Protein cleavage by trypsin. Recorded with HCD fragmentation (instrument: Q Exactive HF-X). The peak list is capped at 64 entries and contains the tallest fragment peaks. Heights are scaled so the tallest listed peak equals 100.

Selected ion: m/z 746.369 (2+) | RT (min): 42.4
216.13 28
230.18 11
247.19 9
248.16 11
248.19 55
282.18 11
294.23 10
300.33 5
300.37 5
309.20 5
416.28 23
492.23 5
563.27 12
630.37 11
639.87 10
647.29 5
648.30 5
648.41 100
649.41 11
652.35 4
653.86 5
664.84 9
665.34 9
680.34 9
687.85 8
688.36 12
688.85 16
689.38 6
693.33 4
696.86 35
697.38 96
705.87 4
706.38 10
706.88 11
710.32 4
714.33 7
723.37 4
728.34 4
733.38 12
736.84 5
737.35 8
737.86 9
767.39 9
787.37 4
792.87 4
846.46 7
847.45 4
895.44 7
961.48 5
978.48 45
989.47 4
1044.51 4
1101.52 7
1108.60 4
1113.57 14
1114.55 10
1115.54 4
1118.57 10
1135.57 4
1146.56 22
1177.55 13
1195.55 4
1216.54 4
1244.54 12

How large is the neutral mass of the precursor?
1490.723 Da, obtained as 2 × (m/z − 1.00728).

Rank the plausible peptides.
DAVGFR[Label:13C(6)]DQT[Phospho]PAPK[Label:2H(4)], probability 99%

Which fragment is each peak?
230.18 is y2-H2O, 248.19 is y2, 416.28 is y4, 639.87 is y12-H3PO4²⁺, 652.35 is b6, 680.34 is y12-NH3²⁺, 688.85 is y12²⁺, 697.38 is prec-H3PO4²⁺, 737.35 is prec-H2O²⁺, 737.86 is prec-NH3²⁺, 767.39 is b7, 895.44 is b8, 978.48 is b9-H3PO4, 1108.60 is y10-H3PO4, 1146.56 is b11-H3PO4, 1244.54 is b11

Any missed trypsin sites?
No missed sites.